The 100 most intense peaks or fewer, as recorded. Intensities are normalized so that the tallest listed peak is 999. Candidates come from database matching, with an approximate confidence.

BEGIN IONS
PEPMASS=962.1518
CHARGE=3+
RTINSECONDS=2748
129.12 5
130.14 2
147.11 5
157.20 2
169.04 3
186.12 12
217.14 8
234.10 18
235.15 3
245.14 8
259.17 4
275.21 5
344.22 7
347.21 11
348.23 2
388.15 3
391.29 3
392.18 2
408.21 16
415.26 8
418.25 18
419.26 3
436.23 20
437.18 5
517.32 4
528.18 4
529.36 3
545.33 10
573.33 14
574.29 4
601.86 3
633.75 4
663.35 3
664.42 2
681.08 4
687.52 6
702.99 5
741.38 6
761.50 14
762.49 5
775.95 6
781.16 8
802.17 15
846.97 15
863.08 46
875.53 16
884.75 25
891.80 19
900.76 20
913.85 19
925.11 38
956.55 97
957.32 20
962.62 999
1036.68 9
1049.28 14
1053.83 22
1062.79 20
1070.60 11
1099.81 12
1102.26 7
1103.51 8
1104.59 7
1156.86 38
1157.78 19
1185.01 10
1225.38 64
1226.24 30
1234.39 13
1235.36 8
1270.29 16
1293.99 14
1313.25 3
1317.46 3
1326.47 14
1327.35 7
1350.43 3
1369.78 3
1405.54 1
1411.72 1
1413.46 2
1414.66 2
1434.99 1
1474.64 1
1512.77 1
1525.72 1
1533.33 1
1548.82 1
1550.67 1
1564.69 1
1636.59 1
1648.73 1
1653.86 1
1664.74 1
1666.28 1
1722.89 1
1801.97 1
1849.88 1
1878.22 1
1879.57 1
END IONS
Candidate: GQLHHNTGEETRLEMDKFPFVALSK
P(correct): 0.99
PTMs: none | Formula: C127H198N36O39S | Monoisotopic mass: 2883.4338 Da | Error: -0.1 ppm | Intensity explained: 31% | Measured neutral mass: 2883.434 Da | Order not shown by the fragments: G1-Q2, G8-E10, T11-L13, M15-D16, K17-F18, P19-F20
Assigned peaks: 147.11 -> y1 +K | 234.10 -> y2 +S | 347.21 -> y3 +L | 418.25 -> y4 +A | 517.32 -> y5 +V | 259.17 -> y5^2 | 761.50 -> y7 +PF | 1036.68 -> y9 +KF | 1411.72 -> y12 +EMD | 891.80 -> y15^2 +TRL | 1049.28 -> y18^2 +GEE | 1099.81 -> y19^2 +T | 1156.86 -> y20^2 +N | 1225.38 -> y21^2 +H | 1293.99 -> y22^2 +H | 863.08 -> y22^3 | 1350.43 -> y23^2 +L | 900.76 -> y23^3 | 186.12 -> b2 +GQ | 436.23 -> b4 +LH | 573.33 -> b5 +H | 687.52 -> b6 +N | 344.22 -> b6^2 | 1103.51 -> b10 | 802.17 -> b14^2 | 925.11 -> b16^2 +MD | 1062.79 -> b18^2 +KF | 1185.01 -> b20^2 +PF | 1234.39 -> b21^2 +V | 846.97 -> b22^3 +A | 1326.47 -> b23^2 +L | 884.75 -> b23^3 | 1369.78 -> b24^2 +S | 913.85 -> b24^3 | 129.12 -> y1-H2O | 217.14 -> y2-NH3 | 169.04 -> b2-NH3 | 1102.26 -> b19-H2O^2 | 408.21 -> a4 | 545.33 -> a5 | 419.26 -> y4+i | 437.18 -> b4+i | 574.29 -> b5+i | 762.49 -> y7+i

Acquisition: The sample derives from Mus musculus. The sample: strain: TX1072 female embryonic stem cell line or derived clone; material: embryonic stem cell nuclear extract; extract: anti-FLAG immunoprecipitation, on-bead digest. The peptides come from proteins digested with trypsin. Spectra from Orbitrap Fusion, fragmentation method HCD. Expect fragment mass errors of up to 0.5 m/z.